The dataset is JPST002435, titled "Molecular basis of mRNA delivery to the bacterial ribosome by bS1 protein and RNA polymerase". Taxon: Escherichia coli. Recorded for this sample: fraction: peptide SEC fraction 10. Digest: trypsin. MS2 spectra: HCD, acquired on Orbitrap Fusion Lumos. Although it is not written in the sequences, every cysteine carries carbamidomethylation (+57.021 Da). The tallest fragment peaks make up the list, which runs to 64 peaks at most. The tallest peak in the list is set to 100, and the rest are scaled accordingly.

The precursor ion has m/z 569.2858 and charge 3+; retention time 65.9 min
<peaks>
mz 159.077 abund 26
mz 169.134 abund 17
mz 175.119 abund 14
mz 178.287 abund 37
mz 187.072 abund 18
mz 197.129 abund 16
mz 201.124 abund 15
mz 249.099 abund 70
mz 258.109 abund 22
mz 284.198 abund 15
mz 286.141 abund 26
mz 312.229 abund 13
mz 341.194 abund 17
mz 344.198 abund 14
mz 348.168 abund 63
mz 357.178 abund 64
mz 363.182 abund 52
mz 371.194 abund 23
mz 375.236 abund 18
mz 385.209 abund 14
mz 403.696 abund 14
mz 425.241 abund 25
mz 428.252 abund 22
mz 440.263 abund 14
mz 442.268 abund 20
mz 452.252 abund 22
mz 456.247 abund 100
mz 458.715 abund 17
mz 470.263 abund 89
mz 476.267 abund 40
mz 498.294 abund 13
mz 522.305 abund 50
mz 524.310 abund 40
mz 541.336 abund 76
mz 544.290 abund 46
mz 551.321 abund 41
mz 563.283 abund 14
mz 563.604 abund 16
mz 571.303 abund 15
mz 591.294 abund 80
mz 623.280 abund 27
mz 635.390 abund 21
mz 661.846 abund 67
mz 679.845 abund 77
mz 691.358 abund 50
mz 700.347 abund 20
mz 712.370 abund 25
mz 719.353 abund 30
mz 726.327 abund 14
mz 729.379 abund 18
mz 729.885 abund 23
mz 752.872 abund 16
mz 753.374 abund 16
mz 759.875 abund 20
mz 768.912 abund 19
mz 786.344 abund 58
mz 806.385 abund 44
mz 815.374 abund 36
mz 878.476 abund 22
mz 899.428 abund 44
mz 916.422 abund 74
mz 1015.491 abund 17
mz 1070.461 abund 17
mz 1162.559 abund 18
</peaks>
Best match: [-17.0265]-QHVPVFVTDEMVGHK
ID confidence: 99%
Calculated mass: 1704.8294 Da | Mass error: +3.6 ppm | Explained intensity: 30% | Backbone bonds with an ion: 10 of 14 | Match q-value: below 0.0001 | Protein: Small ribosomal subunit protein uS19 (rpsS, P0A7U5) | Protein positions: 56-70 | Neutral mass: 1704.836 Da | Order not shown by the fragments: Q1-H2, P4-V5, G13-K15
Explained peaks: 679.845 (y12²⁺), 916.422 (y8), 249.099 (b2), 348.168 (b3), 691.358 (b6), 544.290 (b5), 815.374 (y7), 729.885 (y13²⁺+i), 700.347 (y6), 729.379 (y13²⁺), 1162.559 (y10), 341.194 (y3), 458.715 (y8²⁺), 1015.491 (y9), 563.604 (precursor-NH3³⁺), 571.303 (y5), 440.263 (y4), 344.198 (internal-PVF), 563.283 (precursor-H2O³⁺)
Another precursor seems to contribute: DAADHIYLSQDLGMR/3 at m/z 568.94, with 175.119 (y1), 187.072 (b2), 258.109 (b3), 363.182 (y3), 476.267 (y4), 591.294 (y5), 623.280 (b6), 719.353 (y6), 786.344 (b7), 806.385 (y7), 899.428 (b8)